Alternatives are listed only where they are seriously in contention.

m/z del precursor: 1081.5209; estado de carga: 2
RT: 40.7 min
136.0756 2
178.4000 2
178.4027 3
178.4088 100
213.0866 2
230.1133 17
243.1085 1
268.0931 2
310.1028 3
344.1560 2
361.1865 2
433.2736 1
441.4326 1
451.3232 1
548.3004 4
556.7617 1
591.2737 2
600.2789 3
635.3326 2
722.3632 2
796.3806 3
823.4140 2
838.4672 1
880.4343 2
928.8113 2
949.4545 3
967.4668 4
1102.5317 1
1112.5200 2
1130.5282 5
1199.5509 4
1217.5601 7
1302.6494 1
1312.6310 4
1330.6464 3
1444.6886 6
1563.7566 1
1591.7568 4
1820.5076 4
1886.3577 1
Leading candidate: (tmtpro)-QDSSTGSYSINFVQNPN (0.99)
Modified residues: a TMTpro tag on the N-terminus | Theoretical neutral mass: 2161.0248 Da | Explained intensity: 39% | Backbone bonds with an ion: 14 of 16 | Taxon: Homo sapiens
Peak identities: 230.11 (y2), 1217.56 (b9), 1444.69 (b11), 1130.53 (b8), 967.47 (b7), 548.30 (b2), 1312.63 (b10-H2O), 1591.76 (b12), 1199.55 (b9-H2O), 1330.65 (b10), 949.45 (b7-H2O), 823.41 (b5), 1112.52 (b8-H2O), 722.36 (b4), 880.43 (b6), 344.16 (y3), 635.33 (b3), 136.08 (Imm-Y), 213.09 (y2-NH3), 361.19 (int(NFV)), 433.27 (b1), 1102.53 (a8), 1563.76 (a12), 1302.65 (a10)

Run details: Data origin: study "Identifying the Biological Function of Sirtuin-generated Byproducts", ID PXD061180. Species sampled: Homo sapiens. Sample details: strain: HCT116; material: cell lysate; extract: soluble fraction after 48-58 °C heat gradient; multiplexed treatments: water control, O-acetyl-ADP-ribose, ADP-ribose, nicotinamide, NAD, AMP (1 mM each). Protease used: trypsin. Spectra were recorded on Orbitrap Fusion Lumos using HCD fragmentation.